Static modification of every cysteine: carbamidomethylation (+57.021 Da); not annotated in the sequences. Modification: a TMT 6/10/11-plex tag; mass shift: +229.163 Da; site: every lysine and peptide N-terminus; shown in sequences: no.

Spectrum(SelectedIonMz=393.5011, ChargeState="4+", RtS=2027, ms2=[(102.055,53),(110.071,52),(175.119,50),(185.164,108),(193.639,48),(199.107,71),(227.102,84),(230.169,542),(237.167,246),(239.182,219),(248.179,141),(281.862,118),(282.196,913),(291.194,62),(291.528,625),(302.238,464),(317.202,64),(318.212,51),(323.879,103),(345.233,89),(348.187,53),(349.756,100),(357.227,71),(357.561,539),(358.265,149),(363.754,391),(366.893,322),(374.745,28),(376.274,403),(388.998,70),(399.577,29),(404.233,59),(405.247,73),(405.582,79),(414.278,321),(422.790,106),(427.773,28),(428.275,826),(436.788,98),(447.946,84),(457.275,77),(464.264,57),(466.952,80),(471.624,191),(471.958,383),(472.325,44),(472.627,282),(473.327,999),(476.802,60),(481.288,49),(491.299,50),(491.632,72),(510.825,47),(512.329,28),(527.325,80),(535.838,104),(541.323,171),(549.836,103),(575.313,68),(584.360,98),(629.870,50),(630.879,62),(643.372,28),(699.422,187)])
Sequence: RKEPEPK (0.95)
Calculated mass: 1569.9811 Da | Cleavages seen: 5 of 6 | Order not shown by the fragments: K2-E3
Fragment matches:
- y1, 376.274
- y2, 473.327
- y2(2+), 237.167
- y4, 699.422
- b1(2+), 193.639
- b3(2+), 436.788
- b3(3+), 291.528
- b4(3+), 323.879
- b5(2+), 549.836
- b5(3+), 366.893
- y1-H2O, 358.265
- y3-H2O, 584.360
- b2-NH3(2+), 363.754
- b3-NH3(2+), 428.275
- b4-NH3(2+), 476.802
- b5-NH3(2+), 541.323
- parent-H2O(4+), 388.998
- internal EP-CO, 199.107
- internal EP, 227.102
- Imm-E, 102.055
- cleaved tag, 230.169

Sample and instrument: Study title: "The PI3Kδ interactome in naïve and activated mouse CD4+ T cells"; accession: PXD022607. The analysed material came from Mus musculus. Digestion of the proteins employed trypsin. Data were collected with HCD fragmentation on Q Exactive Plus.